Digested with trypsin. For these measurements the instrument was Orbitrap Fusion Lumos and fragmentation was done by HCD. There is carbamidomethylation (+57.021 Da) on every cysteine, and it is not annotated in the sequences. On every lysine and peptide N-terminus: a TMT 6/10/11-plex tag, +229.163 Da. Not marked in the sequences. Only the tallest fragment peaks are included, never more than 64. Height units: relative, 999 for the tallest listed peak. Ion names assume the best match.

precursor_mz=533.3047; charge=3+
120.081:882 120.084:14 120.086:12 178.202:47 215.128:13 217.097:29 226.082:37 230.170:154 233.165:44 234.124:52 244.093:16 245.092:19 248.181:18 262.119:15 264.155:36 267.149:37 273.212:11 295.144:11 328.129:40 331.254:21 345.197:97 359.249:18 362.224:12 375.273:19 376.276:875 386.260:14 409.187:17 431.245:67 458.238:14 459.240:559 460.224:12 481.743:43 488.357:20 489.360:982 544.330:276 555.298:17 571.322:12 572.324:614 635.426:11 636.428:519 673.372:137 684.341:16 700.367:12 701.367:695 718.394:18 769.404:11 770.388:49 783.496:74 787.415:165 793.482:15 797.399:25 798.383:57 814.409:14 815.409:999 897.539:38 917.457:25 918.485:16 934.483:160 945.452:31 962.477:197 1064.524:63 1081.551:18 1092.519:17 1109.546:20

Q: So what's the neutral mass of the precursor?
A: 1596.892 Da; that is (m/z − 1.00728) times 3.

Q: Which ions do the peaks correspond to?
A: 376.28 = y1, 489.36 = y2, 636.43 = y3, 783.50 = y4, 897.54 = y5, 345.20 = b1, 459.24 = b2, 572.32 = b3, 701.37 = b4, 815.41 = b5, 962.48 = b6, 1109.55 = b7, 359.25 = y1-NH3, 555.30 = b3-NH3, 684.34 = b4-NH3, 797.40 = b5-H2O, 798.38 = b5-NH3, 945.45 = b6-NH3, 1092.52 = b7-NH3, 431.25 = a2, 544.33 = a3, 673.37 = a4, 787.42 = a5, 934.48 = a6, 1081.55 = a7, 226.08 = EN-H2O internal, 234.12 = NF-CO internal, 244.09 = EN internal, 262.12 = NF internal, 267.15 = FF-CO internal, 295.14 = FF internal, 409.19 = NFF internal, 120.08 = imm F, 230.17 = cleaved tag

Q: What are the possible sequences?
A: DNLENFFIK, probability 99%

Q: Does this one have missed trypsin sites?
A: No site was missed.

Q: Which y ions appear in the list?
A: y1, y2, y3, y4 and y5.

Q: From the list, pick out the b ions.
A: b1, b2, b3, b4, b5, b6 and b7.

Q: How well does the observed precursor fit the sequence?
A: Calculated m/z 533.3045 implies an error of +0.3 ppm.